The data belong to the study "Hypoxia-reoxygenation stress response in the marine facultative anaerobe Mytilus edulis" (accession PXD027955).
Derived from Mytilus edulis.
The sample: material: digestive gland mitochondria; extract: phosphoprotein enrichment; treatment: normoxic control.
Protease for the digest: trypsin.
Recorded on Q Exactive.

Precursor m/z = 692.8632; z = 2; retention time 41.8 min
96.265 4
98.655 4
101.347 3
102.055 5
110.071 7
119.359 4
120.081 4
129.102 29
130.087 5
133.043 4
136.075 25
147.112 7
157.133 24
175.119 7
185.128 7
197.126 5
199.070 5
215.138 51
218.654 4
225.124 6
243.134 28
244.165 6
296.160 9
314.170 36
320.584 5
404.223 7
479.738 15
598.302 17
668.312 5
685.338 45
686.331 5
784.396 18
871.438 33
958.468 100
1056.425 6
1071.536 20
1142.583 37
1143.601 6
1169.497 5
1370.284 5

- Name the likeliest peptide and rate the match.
  EIAISSVSGHGTAR
Posterior probability: 99%

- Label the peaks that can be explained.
  - a1, 102.055
- immonium H, 110.071
- int(IA-CO), 157.133
- y1, 175.119
- int(IA), 185.128
- a2, 215.138
- b2-H2O, 225.124
- b2, 243.134
- b3-H2O, 296.160
- b3, 314.170
- y4, 404.223
- y10^2, 479.738
- y6, 598.302
- y7-NH3, 668.312
- y7, 685.338
- y8, 784.396
- y9, 871.438
- y10, 958.468
- y11, 1071.536
- y12, 1142.583

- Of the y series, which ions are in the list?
  y1, y4, y6, y7, y8, y9, y10, y11 and y12.